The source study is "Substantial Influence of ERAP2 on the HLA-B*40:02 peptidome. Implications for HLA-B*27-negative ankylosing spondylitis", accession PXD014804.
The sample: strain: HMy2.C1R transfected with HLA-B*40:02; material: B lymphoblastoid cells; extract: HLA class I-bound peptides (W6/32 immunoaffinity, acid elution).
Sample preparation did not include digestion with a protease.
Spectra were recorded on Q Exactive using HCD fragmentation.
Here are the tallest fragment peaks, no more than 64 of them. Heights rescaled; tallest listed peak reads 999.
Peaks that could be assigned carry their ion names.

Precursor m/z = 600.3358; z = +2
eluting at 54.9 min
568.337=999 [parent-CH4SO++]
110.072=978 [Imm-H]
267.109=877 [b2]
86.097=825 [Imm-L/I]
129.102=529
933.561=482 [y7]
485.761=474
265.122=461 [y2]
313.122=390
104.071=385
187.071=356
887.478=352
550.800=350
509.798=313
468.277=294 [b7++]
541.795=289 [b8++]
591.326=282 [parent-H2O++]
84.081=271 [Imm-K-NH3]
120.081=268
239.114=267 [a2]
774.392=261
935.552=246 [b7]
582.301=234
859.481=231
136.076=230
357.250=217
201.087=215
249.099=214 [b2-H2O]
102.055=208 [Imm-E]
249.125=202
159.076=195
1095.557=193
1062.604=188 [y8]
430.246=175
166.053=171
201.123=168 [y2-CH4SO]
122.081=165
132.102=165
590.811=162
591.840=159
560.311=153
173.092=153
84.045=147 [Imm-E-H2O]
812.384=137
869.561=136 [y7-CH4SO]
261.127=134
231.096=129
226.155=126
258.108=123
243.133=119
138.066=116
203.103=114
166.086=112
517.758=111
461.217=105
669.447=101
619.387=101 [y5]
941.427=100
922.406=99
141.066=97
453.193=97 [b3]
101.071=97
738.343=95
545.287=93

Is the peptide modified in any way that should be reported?
Yes, it has oxidation on M8.

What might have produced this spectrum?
{"HEWKKLIM(+15.99)V": 0.99}

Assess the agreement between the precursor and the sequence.
The expected m/z is 600.3339, making the error +3.2 ppm.

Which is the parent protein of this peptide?
Ribonuclease T2 (RNASET2, O00584), residues 32 to 40.